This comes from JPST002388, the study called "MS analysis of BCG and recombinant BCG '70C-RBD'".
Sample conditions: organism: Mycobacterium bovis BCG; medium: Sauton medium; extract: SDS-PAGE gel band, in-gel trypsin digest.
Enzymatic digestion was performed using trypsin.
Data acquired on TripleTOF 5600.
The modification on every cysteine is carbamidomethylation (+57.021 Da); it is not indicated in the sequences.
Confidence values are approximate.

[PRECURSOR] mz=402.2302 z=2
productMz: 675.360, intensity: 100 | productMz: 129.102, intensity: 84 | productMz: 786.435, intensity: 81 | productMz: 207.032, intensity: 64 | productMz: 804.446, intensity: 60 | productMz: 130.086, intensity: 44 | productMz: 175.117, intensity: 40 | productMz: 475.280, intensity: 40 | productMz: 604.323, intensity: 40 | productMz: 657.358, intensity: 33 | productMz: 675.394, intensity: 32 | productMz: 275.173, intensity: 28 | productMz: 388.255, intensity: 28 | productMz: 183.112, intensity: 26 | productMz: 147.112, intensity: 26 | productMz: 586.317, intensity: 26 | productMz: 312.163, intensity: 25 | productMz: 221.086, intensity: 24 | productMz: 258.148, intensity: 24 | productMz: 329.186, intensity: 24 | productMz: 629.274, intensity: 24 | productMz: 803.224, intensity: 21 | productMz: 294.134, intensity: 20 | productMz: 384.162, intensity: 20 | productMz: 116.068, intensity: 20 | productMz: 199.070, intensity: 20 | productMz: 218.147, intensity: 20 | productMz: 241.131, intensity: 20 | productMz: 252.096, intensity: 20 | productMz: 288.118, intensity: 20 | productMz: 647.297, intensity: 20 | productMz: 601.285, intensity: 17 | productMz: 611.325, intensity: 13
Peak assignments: y(1)-H2O+ at 129.102, y(1)-NH3+ at 130.086, y(1)+ at 147.112, b(2)-NH3+ at 183.112, y(2)+ at 218.147, y(3)-NH3+ at 258.148, y(3)+ at 275.173, AES internal at 288.118, b(3)+ at 329.186, y(4)+ at 388.255, y(5)+ at 475.280, b(6)+ at 586.317, y(6)+ at 604.323, b(7)+ at 657.358, y(7)+ at 675.360
Putative IDs:
  KAESLGAK, probability 90%
Calculated monoisotopic mass: 802.4549 Da; Precursor mass error: -11.2 ppm; Intensity explained: 51%; Backbone bonds with an ion: 7 of 7; Precursor neutral mass: 802.446 Da